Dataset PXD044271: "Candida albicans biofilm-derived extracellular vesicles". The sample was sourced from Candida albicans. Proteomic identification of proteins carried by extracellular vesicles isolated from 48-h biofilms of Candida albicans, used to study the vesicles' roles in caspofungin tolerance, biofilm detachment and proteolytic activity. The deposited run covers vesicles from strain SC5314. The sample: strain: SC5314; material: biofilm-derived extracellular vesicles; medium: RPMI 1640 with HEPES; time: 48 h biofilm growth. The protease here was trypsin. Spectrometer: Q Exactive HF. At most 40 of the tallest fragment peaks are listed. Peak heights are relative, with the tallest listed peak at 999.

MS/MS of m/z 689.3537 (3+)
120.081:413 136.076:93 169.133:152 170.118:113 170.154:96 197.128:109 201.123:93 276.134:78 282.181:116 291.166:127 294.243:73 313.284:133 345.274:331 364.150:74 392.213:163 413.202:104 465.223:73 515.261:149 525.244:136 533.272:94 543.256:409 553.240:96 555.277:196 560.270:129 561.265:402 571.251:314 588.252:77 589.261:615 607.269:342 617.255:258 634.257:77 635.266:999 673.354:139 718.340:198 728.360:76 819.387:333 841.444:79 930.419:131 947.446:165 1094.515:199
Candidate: ISVPVSEFLFQTYYTSGK
Estimated probability: 90%
Modifications: none
Monoisotopic mass: 2065.0408 Da
Error: -0.7 ppm
Explained intensity: 36%
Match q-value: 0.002
Protein's organism: Candida albicans
Residues the ladder does not order: I1-S2, V3-L9, S16-K18
Marked peaks: 120.081 = F immonium | 136.076 = Y immonium | 201.123 = b(2) | 282.181 = b(3)-H2O | 291.166 = y(3) | 364.150 = int. SEF | 392.213 = y(4) | 413.202 = int. PVSE | 465.223 = y(8)-H2O(2+) | 555.277 = y(5) | 560.270 = int. PVSEF | 673.354 = int. PVSEFL | 718.340 = y(6) | 819.387 = y(7) | 841.444 = b(8)-H2O | 930.419 = y(8)-NH3 | 947.446 = y(8) | 1094.515 = y(9)